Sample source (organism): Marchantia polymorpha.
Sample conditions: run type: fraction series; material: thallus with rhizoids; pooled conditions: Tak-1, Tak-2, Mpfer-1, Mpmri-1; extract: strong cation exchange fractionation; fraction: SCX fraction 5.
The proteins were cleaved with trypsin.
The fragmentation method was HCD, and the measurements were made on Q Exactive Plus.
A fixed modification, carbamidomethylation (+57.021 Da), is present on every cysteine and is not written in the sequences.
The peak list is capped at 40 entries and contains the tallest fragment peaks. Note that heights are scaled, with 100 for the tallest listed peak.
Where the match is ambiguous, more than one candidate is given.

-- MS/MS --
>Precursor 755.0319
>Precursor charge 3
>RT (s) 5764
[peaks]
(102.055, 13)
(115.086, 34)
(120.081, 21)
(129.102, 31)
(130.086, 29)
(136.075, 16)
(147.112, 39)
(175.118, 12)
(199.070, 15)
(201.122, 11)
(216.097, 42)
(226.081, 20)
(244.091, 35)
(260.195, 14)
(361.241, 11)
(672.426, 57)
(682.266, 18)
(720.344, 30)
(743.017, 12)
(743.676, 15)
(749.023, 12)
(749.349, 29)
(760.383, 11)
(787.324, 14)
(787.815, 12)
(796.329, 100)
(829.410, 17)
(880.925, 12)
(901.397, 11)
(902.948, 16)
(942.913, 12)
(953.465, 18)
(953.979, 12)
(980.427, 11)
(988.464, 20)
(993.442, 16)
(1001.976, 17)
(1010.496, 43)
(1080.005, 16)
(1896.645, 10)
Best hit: NENTFTVGGLYELDPLTTLK, carrying a calcium ion in place of two protons (+37.947 Da) at an undetermined site - 0.40
Precursor neutral mass: 2262.074 Da
Ion assignments: 672.426: y6, 1010.496: y18++, 216.097: a2, 147.112: y1, 244.091: b2, 129.102: y1-H2O, 720.344: y13-H2O++, 749.349: precursor-NH3+++, 130.086: y1-NH3, 120.081: F immonium, 226.081: b2-H2O, 953.465: y17++, 829.410: y15++, 1001.976: y18-NH3++, 136.075: Y immonium, 902.948: y16++, 260.195: y2, 102.055: E immonium, 749.023: precursor-H2O+++, 361.241: y3, 201.122: TV internal